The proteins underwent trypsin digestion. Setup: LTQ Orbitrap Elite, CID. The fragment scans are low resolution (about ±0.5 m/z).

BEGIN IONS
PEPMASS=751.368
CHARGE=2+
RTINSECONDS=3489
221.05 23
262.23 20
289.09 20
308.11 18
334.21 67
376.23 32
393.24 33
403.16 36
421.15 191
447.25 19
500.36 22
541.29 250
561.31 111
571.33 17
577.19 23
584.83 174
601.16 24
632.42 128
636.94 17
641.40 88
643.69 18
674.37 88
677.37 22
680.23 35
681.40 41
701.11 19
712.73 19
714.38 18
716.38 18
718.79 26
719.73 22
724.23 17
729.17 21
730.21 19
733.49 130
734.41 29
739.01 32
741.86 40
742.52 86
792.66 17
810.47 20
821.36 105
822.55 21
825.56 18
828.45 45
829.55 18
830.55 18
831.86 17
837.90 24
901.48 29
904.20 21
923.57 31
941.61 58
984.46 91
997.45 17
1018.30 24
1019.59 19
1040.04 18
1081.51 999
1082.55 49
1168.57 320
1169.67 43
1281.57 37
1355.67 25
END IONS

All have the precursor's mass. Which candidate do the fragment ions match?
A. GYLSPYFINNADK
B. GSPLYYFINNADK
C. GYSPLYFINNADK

A, that is, GYLSPYFINNADK. Counting the matched b and y ions gives 19 for A, 11 for B and 15 for C.

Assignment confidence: near certain
Explained peaks:
b2	221.05
y2	262.23
b3	334.21
a4	393.24
b4-H2O	403.16
b4	421.15
y4	447.25
b5-H2O	500.36
y9++	541.29
y5	561.31
y10++	584.83
y11-H2O++	632.42
y11++	641.40
y6	674.37
b6	681.40
p-H2O++	742.52
y7	821.36
y7 13C	822.55
b7	828.45
b7 13C	829.55
b8-H2O	923.57
b8	941.61
y8	984.46
y9	1081.51
y9 13C	1082.55
y10	1168.57
y11	1281.57
b12	1355.67